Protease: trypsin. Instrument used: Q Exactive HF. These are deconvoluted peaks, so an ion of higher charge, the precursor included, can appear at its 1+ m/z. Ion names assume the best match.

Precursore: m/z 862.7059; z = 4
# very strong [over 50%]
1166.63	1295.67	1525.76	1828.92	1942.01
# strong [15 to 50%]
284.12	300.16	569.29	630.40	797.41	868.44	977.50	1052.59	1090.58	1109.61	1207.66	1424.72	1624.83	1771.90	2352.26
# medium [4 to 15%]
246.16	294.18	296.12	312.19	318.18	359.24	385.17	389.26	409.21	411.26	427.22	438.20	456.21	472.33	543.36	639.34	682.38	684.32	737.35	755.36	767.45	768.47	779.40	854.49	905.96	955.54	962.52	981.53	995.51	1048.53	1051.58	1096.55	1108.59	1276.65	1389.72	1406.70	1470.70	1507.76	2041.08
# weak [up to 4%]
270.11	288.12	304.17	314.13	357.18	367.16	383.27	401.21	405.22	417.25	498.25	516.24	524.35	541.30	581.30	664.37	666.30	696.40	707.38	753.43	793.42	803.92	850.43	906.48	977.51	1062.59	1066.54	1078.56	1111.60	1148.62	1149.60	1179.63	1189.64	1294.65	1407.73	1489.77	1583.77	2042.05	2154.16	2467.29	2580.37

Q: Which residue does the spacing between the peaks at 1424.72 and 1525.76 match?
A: gap=101.04; residue=threonine (T); residue mass=101.05

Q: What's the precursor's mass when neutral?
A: (m/z − 1.00728) × 4 = 3446.794 Da.

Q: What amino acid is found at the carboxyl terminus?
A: It is arginine (R).

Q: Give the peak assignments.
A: 246.16 (y2+) | 359.24 (y3+) | 472.33 (y4+) | 543.36 (y5+) | 630.40 (y6+) | 767.45 (y7+) | 854.49 (y8+) | 955.54 (y9+) | 1052.59 (y10+) | 1109.61 (y11+) | 1166.63 (y12+) | 1295.67 (y13+) | 1424.72 (y14+) | 1525.76 (y15+) | 1624.83 (y16+) | 1771.90 (y17+) | 1828.92 (y18+) | 1942.01 (y19+) | 2041.08 (y20+) | 2154.16 (y21+) | 2352.26 (y23+) | 2467.29 (y24+) | 2580.37 (y25+) | 1111.60 (y33+++) | 300.16 (b3+) | 684.32 (b7+) | 755.36 (b8+) | 868.44 (b9+) | 981.53 (b10+) | 1096.55 (b11+) | 1294.65 (b13+) | 1407.73 (b14+) | 1148.62 (y12-H2O+) | 1149.60 (y12-NH3+) | 639.34 (y13-H2O++) | 1406.70 (y14-H2O+) | 1507.76 (y15-H2O+) | 803.92 (y16-H2O++) | 905.96 (y18-H2O++) | 737.35 (b8-H2O+) | 850.43 (b9-H2O+) | 1276.65 (b13-H2O+) | 1389.72 (b14-H2O+) | 270.11 (internal-ADT-H2O) | 284.12 (internal-PAD) | 288.12 (internal-ADT) | 294.18 (internal-PTL-H2O) | 296.12 (internal-DPT-H2O) | 304.17 (internal-GFV) | 312.19 (internal-PTL) | 314.13 (internal-DPT) | 318.18 (internal-LGF) | 383.27 (internal-LVLG) | 385.17 (internal-PADT) | 401.21 (internal-DTAL) | 405.22 (internal-GFVT) | 411.26 (internal-PTLV) | 417.25 (internal-VLGF) | 427.22 (internal-LDPT) | 456.21 (internal-PADTA) | 524.35 (internal-PTLVL) | 569.29 (internal-PADTAL)

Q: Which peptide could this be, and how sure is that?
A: DLAPADTALLDPTLVLGFVTEEGGPTSHSAILAR
Match confidence: secure, 99%
Runners-up: nothing close

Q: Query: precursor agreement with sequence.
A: theoretical_mz=862.7056; error=+0.3 ppm.

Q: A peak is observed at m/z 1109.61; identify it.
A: m/z 1109.61, ion y11+, the last 11 residues (GPTSHSAILAR), charge 1+.

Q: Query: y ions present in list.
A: y2, y3, y4, y5, y6, y7, y8, y9, y10, y11, y12, y13, y14, y15, y16, y17, y18, y19, y20, y21, y23, y24, y25 and y33.